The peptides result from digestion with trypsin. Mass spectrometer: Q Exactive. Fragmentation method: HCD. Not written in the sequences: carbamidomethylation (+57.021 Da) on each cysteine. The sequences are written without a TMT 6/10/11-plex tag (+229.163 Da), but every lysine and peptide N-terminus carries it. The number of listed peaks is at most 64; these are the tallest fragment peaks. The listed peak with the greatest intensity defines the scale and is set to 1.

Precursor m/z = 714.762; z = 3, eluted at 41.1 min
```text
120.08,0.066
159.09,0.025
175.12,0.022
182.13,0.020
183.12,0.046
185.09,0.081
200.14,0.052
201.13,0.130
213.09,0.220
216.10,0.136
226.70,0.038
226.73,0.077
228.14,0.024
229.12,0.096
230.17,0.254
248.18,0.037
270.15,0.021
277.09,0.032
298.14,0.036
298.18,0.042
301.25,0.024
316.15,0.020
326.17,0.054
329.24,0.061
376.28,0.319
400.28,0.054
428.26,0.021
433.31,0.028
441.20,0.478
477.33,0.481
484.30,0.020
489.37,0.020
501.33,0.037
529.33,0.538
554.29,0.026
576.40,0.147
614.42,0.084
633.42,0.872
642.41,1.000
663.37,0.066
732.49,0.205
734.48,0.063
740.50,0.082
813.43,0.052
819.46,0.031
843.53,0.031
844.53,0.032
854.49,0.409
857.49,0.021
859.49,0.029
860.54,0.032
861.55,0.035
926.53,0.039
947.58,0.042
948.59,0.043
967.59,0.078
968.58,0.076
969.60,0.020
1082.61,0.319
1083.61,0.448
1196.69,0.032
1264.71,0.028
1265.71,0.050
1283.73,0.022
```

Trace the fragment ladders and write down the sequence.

The neutral mass is 2141.264 Da for the 3+ precursor at m/z 714.762.

We read the y series from the C-terminus, starting from water plus a proton (19.018):
y1 376.28: +357.26 = K(+229.16)
y2 477.33: +101.05 = T
y3 576.40: +99.07 = V
y4 633.42: +57.02 = G
y5 732.49: +99.07 = V
y7 947.58: +215.09 = perhaps N + T, or Q + S (order unknown)
Last y ion to whole peptide (MH+): 1194.69 = a stretch that the mass alone does not identify

The b series goes from the N-terminus, and its starting value is a proton (1.007):
b1 329.24: +328.23 = V with the terminal +229.16
b2 400.28: +71.04 = A
b3 529.33: +129.05 = E
b4 642.41: +113.08 = L/I
b6 854.49: +212.08 = perhaps D + P (order unknown)
b7 967.59: +113.10 = L/I
b8 1082.61: +115.02 = D

Given the precursor mass, the b ion at 1082.61 and the y ion at 947.58 break bonds that are 113.09 apart: L/I

These singly charged ions give only part of the sequence: VAEL<gap 212.08>LDL<gap 215.09>VGVTK. Any L could be I.

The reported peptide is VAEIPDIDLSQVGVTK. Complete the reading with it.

PD weighs 212.080, for the gap of 212.08.
SQ weighs 215.091, for the gap of 215.09.
The whole peptide comes to 2141.235 Da, against 2141.264 measured.

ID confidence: very strong, 99%
Peaks accounted for: int(LS-18) (183.12), int(PD-28) (185.09), int(QV-28) (200.14), int(LS) (201.13), int(PD) (213.09), int(SQ) (216.10), int(QV) (228.14), int(DI) (229.12), tag ion (230.17), int(DLS-18) (298.14), a1 (301.25), int(DLS) (316.15), int(IPD) (326.17), b1 (329.24), y1 (376.28), b2 (400.28), int(LSQV) (428.26), int(PDID) (441.20), y2 (477.33), a3 (501.33), b3 (529.33), int(PDIDL) (554.29), y3 (576.40), a4 (614.42), y4 (633.42), b4 (642.41), y5 (732.49), y6-17 (843.53), y6-17 M+1 (844.53), b6 (854.49), y7 (947.58), y7 M+1 (948.59), b7 (967.59), b7 M+1 (968.58), b8 (1082.61), b10-18 (1264.71)